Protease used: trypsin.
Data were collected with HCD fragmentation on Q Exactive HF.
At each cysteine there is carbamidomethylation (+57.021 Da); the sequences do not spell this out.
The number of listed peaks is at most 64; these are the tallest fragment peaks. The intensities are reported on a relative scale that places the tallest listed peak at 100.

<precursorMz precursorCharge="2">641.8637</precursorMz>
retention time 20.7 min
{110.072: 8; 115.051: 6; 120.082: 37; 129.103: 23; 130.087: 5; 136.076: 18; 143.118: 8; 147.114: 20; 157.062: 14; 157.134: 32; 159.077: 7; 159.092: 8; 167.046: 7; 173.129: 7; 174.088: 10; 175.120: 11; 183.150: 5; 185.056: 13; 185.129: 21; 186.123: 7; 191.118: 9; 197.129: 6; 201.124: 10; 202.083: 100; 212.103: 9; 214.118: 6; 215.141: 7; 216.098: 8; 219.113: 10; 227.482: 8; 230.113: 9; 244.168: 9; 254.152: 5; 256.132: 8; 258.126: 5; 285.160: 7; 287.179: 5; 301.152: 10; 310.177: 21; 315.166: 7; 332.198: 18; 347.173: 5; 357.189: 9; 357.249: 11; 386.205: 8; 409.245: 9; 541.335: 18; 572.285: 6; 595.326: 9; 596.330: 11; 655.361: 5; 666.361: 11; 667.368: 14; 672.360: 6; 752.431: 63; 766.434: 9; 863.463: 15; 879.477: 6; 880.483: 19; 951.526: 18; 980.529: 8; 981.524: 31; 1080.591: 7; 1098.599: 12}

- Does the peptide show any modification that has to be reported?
  No modifications to list.

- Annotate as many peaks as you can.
  147.114 → y1 +K
357.249 → y3 +PI
541.335 → y5 +PS
752.431 → y7 +PN
880.483 → y8 +Q
951.526 → y9 +A
1098.599 → y10 +F
185.129 → b2 +AL
332.198 → b3 +F
129.103 → y1-H2O
130.087 → y1-NH3
863.463 → y8-NH3
1080.591 → y10-H2O
157.134 → a2
347.173 → internal-FAQ
120.082 → F immonium

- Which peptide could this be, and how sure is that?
  ALFAQPNPSPIK, probability 0.99

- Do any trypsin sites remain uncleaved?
  None.

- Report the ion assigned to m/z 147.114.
  Peak m/z 147.114 -> y1: the last residue (K), charge 1+.

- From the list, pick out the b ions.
  b2 and b3.

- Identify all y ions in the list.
  y1, y3, y5, y7, y8, y9 and y10.